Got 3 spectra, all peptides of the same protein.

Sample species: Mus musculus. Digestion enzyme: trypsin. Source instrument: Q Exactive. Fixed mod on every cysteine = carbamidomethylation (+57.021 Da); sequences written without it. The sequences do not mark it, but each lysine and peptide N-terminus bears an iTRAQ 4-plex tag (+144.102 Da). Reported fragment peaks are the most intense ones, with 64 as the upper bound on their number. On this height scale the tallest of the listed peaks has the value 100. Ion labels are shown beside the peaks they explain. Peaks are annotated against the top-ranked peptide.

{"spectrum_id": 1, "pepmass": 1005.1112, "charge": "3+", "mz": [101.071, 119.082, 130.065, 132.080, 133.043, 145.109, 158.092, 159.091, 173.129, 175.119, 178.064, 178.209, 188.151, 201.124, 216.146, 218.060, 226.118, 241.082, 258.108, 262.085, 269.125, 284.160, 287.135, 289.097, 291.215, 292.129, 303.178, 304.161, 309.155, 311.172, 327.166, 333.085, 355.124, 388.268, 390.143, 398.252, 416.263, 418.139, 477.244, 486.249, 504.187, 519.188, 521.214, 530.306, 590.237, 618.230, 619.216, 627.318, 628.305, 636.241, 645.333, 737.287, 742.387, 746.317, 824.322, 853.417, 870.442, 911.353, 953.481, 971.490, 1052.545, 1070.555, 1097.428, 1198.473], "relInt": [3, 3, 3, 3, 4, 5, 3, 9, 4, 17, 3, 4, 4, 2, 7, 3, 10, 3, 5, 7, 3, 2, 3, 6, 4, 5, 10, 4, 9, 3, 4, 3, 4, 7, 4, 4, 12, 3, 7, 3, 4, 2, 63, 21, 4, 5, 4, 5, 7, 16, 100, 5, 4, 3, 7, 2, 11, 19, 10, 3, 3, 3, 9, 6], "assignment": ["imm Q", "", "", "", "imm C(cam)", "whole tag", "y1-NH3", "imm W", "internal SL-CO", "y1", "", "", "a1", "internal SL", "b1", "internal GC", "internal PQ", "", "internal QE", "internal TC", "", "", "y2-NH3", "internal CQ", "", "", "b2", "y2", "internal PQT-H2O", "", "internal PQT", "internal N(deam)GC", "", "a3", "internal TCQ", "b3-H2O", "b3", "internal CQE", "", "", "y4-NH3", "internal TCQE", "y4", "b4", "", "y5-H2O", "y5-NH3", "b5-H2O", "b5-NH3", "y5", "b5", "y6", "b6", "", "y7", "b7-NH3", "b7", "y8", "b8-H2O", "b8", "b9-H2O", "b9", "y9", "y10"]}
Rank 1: ASLNDPQTVTCQENLTWSSTN(deam)GCER
Estimated confidence: 0.99

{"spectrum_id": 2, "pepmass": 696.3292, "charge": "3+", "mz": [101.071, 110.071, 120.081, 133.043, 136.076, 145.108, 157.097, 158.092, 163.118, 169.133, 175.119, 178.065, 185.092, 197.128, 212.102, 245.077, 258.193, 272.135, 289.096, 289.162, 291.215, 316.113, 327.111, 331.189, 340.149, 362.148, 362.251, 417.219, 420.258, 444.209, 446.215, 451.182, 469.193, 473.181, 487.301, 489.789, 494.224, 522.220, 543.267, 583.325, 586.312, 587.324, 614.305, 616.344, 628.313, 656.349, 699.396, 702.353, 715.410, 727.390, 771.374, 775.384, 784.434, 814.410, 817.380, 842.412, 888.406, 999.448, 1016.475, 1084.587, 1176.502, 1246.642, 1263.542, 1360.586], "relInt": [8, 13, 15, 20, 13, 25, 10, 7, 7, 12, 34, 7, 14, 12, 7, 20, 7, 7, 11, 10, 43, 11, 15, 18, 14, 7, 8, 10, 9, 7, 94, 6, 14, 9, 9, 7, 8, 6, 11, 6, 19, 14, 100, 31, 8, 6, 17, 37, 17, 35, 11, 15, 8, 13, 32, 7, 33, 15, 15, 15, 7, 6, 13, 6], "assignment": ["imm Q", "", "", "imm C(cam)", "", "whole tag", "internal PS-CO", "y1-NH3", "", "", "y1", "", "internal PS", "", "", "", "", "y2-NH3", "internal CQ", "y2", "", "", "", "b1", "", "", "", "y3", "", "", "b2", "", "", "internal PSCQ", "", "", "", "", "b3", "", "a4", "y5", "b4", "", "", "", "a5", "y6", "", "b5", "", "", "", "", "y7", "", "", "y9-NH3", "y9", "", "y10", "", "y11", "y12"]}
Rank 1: WDPAIPSCQADS(fo)GLQNR
Estimated confidence: 0.90

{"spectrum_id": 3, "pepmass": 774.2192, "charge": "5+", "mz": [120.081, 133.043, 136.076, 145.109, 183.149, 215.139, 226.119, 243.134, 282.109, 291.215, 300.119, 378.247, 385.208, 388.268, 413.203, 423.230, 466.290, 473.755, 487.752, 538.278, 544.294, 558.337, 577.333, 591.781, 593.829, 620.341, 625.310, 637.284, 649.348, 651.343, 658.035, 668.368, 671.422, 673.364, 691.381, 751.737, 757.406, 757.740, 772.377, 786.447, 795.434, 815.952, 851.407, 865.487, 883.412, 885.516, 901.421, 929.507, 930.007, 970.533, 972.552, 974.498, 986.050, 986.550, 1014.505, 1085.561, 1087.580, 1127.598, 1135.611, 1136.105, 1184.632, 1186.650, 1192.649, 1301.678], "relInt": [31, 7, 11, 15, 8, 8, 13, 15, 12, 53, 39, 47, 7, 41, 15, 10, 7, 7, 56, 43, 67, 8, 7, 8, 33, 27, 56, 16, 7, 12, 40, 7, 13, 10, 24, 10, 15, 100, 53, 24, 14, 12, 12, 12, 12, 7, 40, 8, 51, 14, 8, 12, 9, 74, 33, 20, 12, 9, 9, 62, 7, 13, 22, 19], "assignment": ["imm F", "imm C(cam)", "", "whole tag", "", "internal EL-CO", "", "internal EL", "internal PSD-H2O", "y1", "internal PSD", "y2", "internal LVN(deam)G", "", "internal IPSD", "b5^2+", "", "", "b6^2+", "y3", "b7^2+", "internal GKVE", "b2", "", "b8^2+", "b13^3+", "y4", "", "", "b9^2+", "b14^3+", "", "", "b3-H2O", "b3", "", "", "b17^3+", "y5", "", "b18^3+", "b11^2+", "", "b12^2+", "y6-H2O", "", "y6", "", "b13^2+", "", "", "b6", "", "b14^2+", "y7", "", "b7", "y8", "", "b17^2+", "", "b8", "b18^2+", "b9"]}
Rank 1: CKNPGELVN(deam)GKVEIPSDLLVGSIIEFSCSK
Estimated confidence: 0.99

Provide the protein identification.
Zona pellucida sperm-binding protein 3 receptor (Zp3r, Q60736).

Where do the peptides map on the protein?
CKNPGELVNGKVEIPSDLLVGSIIEFSCSK (96-125), ASLNDPQTVTCQENLTWSSTNGCER (323-347), WDPAIPSCQADSGLQNR (404-420).

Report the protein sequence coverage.
Covered residues: 72/579 (12%).